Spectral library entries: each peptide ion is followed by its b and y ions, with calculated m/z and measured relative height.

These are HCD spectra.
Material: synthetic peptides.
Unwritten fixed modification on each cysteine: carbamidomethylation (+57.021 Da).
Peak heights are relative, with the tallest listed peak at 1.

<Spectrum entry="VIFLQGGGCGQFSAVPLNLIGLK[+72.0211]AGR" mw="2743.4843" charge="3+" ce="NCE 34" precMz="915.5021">
<MZ>1223.75 175.12 673.40 213.16 786.48 360.23 1013.61 1322.82 899.57 232.14 503.29 1618.80 1521.75 989.49 1117.55 616.38 601.37</MZ>
<int>1.00 0.35 0.32 0.23 0.16 0.14 0.13 0.12 0.09 0.08 0.06 0.06 0.06 0.06 0.05 0.05 0.05</int>
<annotation>"y11" "y1" "y6" "b2" "y7" "b3" "y9" "y12" "y8" "y2" "y4" "b16" "b15" "b10" "b11" "y5" "b5"</annotation>
</Spectrum>

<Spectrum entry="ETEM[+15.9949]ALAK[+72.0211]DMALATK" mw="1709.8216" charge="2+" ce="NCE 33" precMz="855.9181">
<MZ>1020.54 949.50 1133.62 749.39 1204.66 147.11 319.20 432.28 248.16 634.36 503.32 578.21 231.10 360.14 507.18 1351.70</MZ>
<int>1.00 0.52 0.44 0.39 0.38 0.32 0.30 0.29 0.22 0.19 0.16 0.10 0.09 0.07 0.06 0.06</int>
<annotation>"y9" "y8" "y10" "y7" "y11" "y1" "y3" "y4" "y2" "y6" "y5" "b5" "b2" "b3" "b4" "y12"</annotation>
</Spectrum>

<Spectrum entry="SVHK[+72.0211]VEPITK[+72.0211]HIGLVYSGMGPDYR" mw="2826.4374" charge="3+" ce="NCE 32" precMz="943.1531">
<MZ>338.18 1314.61 324.17 1045.44 524.28 623.35 752.39 1144.51 1152.59 700.88 882.38 1038.53 1427.70 175.12 795.35 1252.65 1263.69 1257.59 1564.76 933.46 757.42 842.48 962.53 1045.57 785.93 607.28 782.88 738.32 187.11 1764.87 1139.60 892.01 632.35 1063.58 714.35 973.54 425.23 532.29 1400.75 1321.18 657.81 550.26 398.18 1103.05 453.21 882.94 1865.92</MZ>
<int>1.00 0.51 0.48 0.40 0.40 0.31 0.25 0.24 0.21 0.21 0.21 0.20 0.18 0.16 0.13 0.12 0.12 0.11 0.10 0.09 0.07 0.07 0.06 0.05 0.05 0.05 0.03 0.03 0.03 0.02 0.02 0.02 0.02 0.02 0.02 0.01 0.01 0.01 0.01 0.01 0.01 0.01 0.01 0.01 0.01 0.01 0.01</int>
<annotation>"y2" "y12" "b3" "y9" "b4" "b5" "b6" "y10" "y20 2+" "b11 2+" "y8" "y18 2+" "y13" "y1" "y7" "y21 2+" "b10" "y11" "y14" "y16 2+" "b12 2+" "b14 2+" "b8" "b18 2+" "b13 2+" "y5" "y14 2+" "y6" "b2" "y15" "b20 2+" "b15 2+" "b10 2+" "b9" "y13 2+" "b16 2+" "b7 2+" "b9 2+" "b11" "y22 2+" "y12 2+" "y4" "y7 2+" "y19 2+" "y3" "y15 2+" "y16"</annotation>
</Spectrum>

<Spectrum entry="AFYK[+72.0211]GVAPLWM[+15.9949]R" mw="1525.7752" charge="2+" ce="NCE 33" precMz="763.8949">
<MZ>945.50 789.41 175.12 718.37 219.11 1145.61 382.18 322.15 888.48 738.38 582.29 1308.68</MZ>
<int>1.00 0.62 0.49 0.48 0.40 0.23 0.14 0.12 0.11 0.09 0.09 0.08</int>
<annotation>"y8" "y6" "y1" "y5" "b2" "y9" "b3" "y2" "y7" "b6" "b4" "y10"</annotation>
</Spectrum>

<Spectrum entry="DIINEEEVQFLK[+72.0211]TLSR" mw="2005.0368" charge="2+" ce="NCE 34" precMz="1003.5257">
<MZ>175.12 229.12 1064.61 476.28 936.55 1163.68 676.40 585.29 262.15 789.48 342.20</MZ>
<int>1.00 0.56 0.47 0.39 0.30 0.24 0.24 0.22 0.21 0.21 0.21</int>
<annotation>"y1" "b2" "y8" "y4" "y7" "y9" "y5" "b5" "y2" "y6" "b3"</annotation>
</Spectrum>

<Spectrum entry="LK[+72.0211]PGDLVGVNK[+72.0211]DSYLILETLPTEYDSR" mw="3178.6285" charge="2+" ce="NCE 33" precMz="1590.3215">
<MZ>867.38 262.15 1323.64 1081.52 314.21 1210.56 980.47 175.12 1436.73 540.24 468.28</MZ>
<int>1.00 0.49 0.31 0.27 0.23 0.21 0.18 0.18 0.16 0.07 0.05</int>
<annotation>"y7" "y2" "y11" "y9" "b2" "y10" "y8" "y1" "y12" "y4" "b4"</annotation>
</Spectrum>

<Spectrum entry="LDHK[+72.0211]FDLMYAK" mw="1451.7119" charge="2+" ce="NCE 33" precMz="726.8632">
<MZ>612.81 941.47 147.11 218.15 887.43 1072.51 381.21 1087.55 366.18 828.39 625.34 566.29 713.36 740.36 670.32 512.25 1235.58 1224.61 1306.61 471.24 414.70 229.12 1339.64 618.29</MZ>
<int>1.00 0.96 0.92 0.91 0.82 0.80 0.75 0.73 0.68 0.67 0.41 0.41 0.34 0.30 0.27 0.26 0.19 0.09 0.09 0.07 0.07 0.06 0.03 0.03</int>
<annotation>"y9 2+" "b7" "y1" "y2" "y7" "b8" "y3" "y8" "b3" "b6" "y5" "b4" "b5" "y6" "y10 2+" "y4" "b9" "y9" "b10" "b7 2+" "b6 2+" "b2" "y10" "b9 2+"</annotation>
</Spectrum>

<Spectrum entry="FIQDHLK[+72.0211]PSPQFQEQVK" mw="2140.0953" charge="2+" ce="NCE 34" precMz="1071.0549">
<MZ>954.50 1187.61 754.39 641.30 1003.52 1387.72 778.41 503.28 1138.59 246.18 147.11 504.25 694.36 631.34 374.24 1500.81 1363.70 819.44 1090.55 261.16</MZ>
<int>1.00 0.92 0.71 0.60 0.28 0.26 0.18 0.17 0.14 0.14 0.11 0.11 0.11 0.11 0.11 0.11 0.10 0.10 0.10 0.07</int>
<annotation>"b7" "y10" "b6" "b5" "y8" "y11" "y6" "y4" "b9" "y2" "y1" "b4" "y11 2+" "y5" "y3" "y12" "b11" "y13 2+" "y9" "b2"</annotation>
</Spectrum>